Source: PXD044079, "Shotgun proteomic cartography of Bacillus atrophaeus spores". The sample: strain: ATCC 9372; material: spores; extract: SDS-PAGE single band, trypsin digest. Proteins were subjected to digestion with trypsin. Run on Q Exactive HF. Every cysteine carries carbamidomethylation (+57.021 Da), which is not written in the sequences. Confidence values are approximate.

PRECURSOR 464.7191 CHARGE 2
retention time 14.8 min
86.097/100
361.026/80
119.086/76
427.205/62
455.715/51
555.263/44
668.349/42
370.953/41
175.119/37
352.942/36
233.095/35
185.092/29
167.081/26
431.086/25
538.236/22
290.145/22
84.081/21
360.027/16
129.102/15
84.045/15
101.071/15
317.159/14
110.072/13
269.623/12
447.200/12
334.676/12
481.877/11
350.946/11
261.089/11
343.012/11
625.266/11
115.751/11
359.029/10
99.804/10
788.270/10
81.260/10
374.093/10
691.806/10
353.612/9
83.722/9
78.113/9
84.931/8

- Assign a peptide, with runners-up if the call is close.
  - EMLQHDR | 99%

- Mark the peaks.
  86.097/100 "Imm-L/I"
361.026/80 "n/a"
119.086/76 "n/a"
427.205/62 "y3"
455.715/51 "precursor-H2O^2"
555.263/44 "y4"
668.349/42 "y5"
370.953/41 "n/a"
175.119/37 "y1"
352.942/36 "n/a"
233.095/35 "a2"
185.092/29 "n/a"
167.081/26 "n/a"
431.086/25 "n/a"
538.236/22 "y4-NH3"
290.145/22 "y2"
84.081/21 "n/a"
360.027/16 "n/a"
129.102/15 "n/a"
84.045/15 "Imm-E-H2O"
101.071/15 "Imm-Q"
317.159/14 "n/a"
110.072/13 "Imm-H"
269.623/12 "y4-NH3^2"
447.200/12 "n/a"
334.676/12 "y5^2"
481.877/11 "n/a"
350.946/11 "n/a"
261.089/11 "b2"
343.012/11 "n/a"
625.266/11 "n/a"
115.751/11 "n/a"
359.029/10 "n/a"
99.804/10 "n/a"
788.270/10 "n/a"
81.260/10 "n/a"
374.093/10 "n/a"
691.806/10 "n/a"
353.612/9 "n/a"
83.722/9 "n/a"
78.113/9 "n/a"
84.931/8 "n/a"